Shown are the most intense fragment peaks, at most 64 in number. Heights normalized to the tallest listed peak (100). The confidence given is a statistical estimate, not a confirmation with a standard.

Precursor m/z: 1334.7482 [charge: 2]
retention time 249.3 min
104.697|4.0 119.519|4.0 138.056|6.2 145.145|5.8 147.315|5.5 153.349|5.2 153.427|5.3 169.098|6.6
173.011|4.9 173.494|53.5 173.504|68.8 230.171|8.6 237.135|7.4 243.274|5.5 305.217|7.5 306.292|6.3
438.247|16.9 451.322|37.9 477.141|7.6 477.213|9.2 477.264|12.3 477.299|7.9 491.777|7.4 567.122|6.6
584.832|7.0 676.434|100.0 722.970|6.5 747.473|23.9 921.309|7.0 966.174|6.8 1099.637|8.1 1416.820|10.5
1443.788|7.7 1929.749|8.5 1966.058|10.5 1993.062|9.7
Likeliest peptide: (+42.01)-AAPRPPPAISVSVSAPAFYAPQK(+304.21)
Estimated confidence: fairly confident
Molecular formula: C118[13C]7H195N29[15N]2O33
Calculated monoisotopic mass: 2667.4709 Da
Cleavages seen: 5 of 22
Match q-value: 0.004
Protein match: Zyxin (Zyx, Q62523)
Location: 2-24
Taxon: Mus musculus
Measured neutral mass: 2667.482 Da
Residues whose order the peaks leave open: A1-R4, P5-V11, S12-Y19, P21-Q22
Explained peaks:
y1: 451.322
y3: 676.434
y4: 747.473
b4: 438.247
b11: 1099.637
b20: 1993.062
b12-H2O++: 584.832
internal AP: 169.098
whole tag: 305.217

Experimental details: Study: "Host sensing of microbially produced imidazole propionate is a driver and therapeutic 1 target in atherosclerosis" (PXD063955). The sample was prepared from Mus musculus. Protein digestion was performed with trypsin. Spectra were acquired by HCD fragmentation; the instrument was Orbitrap Fusion.